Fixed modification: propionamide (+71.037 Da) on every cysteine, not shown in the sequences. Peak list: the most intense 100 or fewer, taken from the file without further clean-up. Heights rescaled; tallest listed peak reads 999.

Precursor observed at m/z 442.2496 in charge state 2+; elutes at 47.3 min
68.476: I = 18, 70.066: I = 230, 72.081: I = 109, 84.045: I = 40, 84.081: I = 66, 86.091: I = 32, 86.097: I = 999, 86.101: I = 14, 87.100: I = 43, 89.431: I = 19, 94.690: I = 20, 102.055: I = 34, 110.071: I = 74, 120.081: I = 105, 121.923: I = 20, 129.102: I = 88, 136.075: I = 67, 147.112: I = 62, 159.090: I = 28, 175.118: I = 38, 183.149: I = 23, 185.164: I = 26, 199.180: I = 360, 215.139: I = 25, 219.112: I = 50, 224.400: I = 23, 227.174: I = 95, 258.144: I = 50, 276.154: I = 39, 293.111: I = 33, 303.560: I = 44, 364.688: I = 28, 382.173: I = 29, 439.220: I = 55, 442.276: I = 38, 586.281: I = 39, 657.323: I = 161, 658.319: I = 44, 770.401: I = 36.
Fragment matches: 147.11 is y1 +K; 276.15 is y2 +E; 439.22 is y3 +Y; 586.28 is y4 +F; 657.32 is y5 +A; 770.40 is y6 +L; 227.17 is b2 +LL; 129.10 is y1-H2O; 258.14 is y2-H2O; 199.18 is a2; 219.11 is internal AF; 293.11 is internal YE; 382.17 is internal AFY; 84.05 is imm. E-H2O; 84.08 is imm. K-NH3; 86.10 is imm. L/I; 102.06 is imm. E; 120.08 is imm. F; 136.08 is imm. Y; 87.10 is imm. L/I isotope
Candidate: LLAFYEK (99%)
Modified residues: none
Chemical formula: C44H66N8O11
Precursor mass error: -0.5 ppm
Share of listed intensity explained: 74%
Bond coverage: 6 of 6
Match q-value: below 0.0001
Source protein: Fucose-1-phosphate guanylyltransferase (FPGT, E1B9U5)
Neutral mass: 882.485 Da
Residues whose order the peaks leave open: none

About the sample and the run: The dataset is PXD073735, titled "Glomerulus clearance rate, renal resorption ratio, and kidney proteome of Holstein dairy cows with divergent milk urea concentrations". The origin of the sample is Bos taurus. Sample details: strain: German Holstein; material: kidney cortex and medulla; medium: total mixed ration, 15% crude protein. The digest was prepared with trypsin. Run on Q Exactive HF.